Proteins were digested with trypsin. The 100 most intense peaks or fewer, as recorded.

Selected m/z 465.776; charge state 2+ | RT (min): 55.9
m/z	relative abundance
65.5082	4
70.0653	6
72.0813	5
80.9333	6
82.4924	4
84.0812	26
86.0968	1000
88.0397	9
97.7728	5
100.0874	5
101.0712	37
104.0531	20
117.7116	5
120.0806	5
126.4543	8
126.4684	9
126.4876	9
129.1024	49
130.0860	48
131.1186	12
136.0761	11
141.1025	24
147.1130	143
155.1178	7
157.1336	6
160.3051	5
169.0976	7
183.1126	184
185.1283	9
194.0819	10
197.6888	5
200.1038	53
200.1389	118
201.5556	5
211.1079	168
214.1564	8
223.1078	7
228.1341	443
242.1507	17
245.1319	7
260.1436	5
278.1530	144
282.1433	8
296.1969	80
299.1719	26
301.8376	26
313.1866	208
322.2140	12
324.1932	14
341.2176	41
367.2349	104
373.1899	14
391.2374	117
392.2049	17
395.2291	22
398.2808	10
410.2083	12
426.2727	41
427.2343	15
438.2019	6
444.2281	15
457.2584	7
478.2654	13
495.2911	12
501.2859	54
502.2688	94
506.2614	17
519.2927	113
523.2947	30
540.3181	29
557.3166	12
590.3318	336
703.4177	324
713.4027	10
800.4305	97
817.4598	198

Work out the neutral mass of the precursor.
929.537 Da; that is (m/z − 1.00728) times 2.

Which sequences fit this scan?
{"LNLAQLMK": "almost certain, 99%"}

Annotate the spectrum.
imm. L/I at 86.0968 | b2 at 228.1341 | y5 at 590.3318 | y6 at 703.4177 | internal-LAQ at 313.1866 | y7 at 817.4598 | b2-NH3 at 211.1079 | y2 at 278.1530 | y1 at 147.1130 | a2 at 200.1389 | y3 at 391.2374 | y4 at 519.2927 | y7-NH3 at 800.4305 | y4-NH3 at 502.2688 | y4-H2O at 501.2859 | internal-AQ at 200.1038 | y1-H2O at 129.1024 | y1-NH3 at 130.0860 | b3 at 341.2176 | internal-LAQL at 426.2727 | imm. Q at 101.0712 | b5 at 540.3181 | internal-NLA at 299.1719 | imm. K-NH3 at 84.0812 | b4-NH3 at 395.2291 | imm. M at 104.0531 | internal-QL at 242.1507 | internal-AQLM at 444.2281 | b3-NH3 at 324.1932 | internal-QLM at 373.1899 | internal-LA at 185.1283 | internal-QL-CO at 214.1564 | parent-NH3^2 at 457.2584 | internal-LM at 245.1319 | internal-LA-CO at 157.1336 | y2-H2O at 260.1436

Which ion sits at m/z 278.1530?
m/z 278.1530 is assigned as y2, that is, the last 2 residues (MK), charge 1+.

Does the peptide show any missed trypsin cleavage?
The peptide contains none.

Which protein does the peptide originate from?
Dihydrolipoyl dehydrogenase (SMACR_08297, A0A8S8ZJB7), residues 115 to 122.